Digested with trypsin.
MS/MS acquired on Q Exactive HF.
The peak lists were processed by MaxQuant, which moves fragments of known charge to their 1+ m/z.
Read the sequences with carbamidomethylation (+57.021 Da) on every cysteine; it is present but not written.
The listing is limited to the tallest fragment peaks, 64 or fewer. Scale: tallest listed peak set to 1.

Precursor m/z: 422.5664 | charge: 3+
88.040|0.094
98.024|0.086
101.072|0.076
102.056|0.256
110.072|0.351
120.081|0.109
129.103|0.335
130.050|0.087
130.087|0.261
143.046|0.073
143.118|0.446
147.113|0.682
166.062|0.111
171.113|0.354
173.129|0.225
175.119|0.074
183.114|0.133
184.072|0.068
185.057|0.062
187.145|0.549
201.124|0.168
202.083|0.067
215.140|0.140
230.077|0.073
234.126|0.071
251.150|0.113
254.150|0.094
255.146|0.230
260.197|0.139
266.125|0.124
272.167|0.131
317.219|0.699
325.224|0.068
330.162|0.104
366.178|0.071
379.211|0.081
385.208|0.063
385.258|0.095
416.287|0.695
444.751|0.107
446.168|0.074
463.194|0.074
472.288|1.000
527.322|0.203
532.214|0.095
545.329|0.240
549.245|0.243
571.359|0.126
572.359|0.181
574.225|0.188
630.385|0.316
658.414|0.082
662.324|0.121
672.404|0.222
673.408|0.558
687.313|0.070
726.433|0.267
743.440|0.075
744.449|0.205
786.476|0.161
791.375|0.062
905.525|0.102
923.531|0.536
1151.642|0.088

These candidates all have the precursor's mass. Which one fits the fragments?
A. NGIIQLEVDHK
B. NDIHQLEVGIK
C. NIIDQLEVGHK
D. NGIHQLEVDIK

Option B.

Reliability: 0.99
Fragment assignments: 88.040 = Imm-D; 101.072 = Imm-Q; 102.056 = Imm-E; 110.072 = Imm-H; 129.103 = y1-H2O+; 130.087 = y1-NH3+; 147.113 = y1+; 202.083 = a2+; 230.077 = b2+; 260.197 = y2+; 317.219 = y3+; 366.178 = internal DIH; 379.211 = internal IHQ; 416.287 = y4+; 463.194 = b4-NH3+; 527.322 = y5-H2O+; 545.329 = y5+; 658.414 = y6+; 786.476 = y7+; 905.525 = y8-H2O+; 923.531 = y8+; 1151.642 = y10+